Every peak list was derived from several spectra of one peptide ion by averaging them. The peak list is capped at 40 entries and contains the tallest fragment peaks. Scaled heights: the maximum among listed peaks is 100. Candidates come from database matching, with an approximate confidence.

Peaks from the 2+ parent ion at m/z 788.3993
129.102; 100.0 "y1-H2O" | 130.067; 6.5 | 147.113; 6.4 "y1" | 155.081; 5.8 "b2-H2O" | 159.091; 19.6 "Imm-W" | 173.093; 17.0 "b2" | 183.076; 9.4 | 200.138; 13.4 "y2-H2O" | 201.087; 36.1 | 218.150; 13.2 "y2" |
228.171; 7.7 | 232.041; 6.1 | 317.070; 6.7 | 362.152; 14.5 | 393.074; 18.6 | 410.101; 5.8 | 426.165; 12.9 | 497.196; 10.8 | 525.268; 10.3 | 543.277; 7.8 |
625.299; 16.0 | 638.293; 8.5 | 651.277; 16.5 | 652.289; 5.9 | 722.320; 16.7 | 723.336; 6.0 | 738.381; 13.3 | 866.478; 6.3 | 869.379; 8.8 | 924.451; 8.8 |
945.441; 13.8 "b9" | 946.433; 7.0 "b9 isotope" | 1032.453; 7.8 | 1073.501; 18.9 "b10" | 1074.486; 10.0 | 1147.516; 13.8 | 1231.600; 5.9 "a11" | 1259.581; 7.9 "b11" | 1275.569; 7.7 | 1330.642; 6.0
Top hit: ATPDRAAFDQWVAK
Certainty: probable, 90%
Modifications: none
Monoisotopic mass: 1574.7841 Da
Cleavages seen: 6 of 13
From protein: Cytochrome bo(3) ubiquinol oxidase subunit 2 (cyoA, P0ABJ1)
Species: Escherichia coli

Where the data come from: Species sampled: Escherichia coli. Precursor fragmentation: HCD.